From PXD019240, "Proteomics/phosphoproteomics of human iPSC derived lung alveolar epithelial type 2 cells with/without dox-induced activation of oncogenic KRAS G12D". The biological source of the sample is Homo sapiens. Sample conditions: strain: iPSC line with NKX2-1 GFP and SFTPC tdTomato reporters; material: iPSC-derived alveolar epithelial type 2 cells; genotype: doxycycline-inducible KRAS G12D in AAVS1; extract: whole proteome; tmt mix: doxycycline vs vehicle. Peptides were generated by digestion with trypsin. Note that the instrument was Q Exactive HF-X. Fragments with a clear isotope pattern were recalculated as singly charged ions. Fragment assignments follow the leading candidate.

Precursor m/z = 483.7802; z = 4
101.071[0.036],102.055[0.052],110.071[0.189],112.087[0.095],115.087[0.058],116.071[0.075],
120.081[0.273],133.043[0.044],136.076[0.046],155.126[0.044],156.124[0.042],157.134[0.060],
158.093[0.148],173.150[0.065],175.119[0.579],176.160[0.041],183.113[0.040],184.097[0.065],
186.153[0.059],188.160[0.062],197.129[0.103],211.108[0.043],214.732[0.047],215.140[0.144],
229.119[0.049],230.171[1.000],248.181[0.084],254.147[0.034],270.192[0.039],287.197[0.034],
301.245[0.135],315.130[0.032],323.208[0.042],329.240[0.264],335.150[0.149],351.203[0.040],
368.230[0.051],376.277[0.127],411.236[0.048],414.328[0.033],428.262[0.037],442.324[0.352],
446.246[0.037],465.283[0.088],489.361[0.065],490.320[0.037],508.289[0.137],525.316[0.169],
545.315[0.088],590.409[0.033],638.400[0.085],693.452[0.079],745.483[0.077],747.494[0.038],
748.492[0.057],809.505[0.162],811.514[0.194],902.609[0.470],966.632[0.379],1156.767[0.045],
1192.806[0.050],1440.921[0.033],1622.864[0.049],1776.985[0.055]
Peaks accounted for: 175.12 y1, 335.15 y2, 1192.81 b4, 158.09 y1-NH3, 102.06 Imm-E, 112.09 Imm-R-NH3, 120.08 Imm-F, 133.04 Imm-C(cam), 230.17 whole tag
Top candidate: (tmt)-FK(tmt)TK(tmt)FEEC(cam)R (highly likely, 90%)
Molecular formula: C79[13C]12H145N18[15N]3O22S; Monoisotopic mass: 1931.0907 Da; Explained intensity: 32%; Protein's organism: Homo sapiens; Order not fixed by the main ion series: F1-K4, F5-E7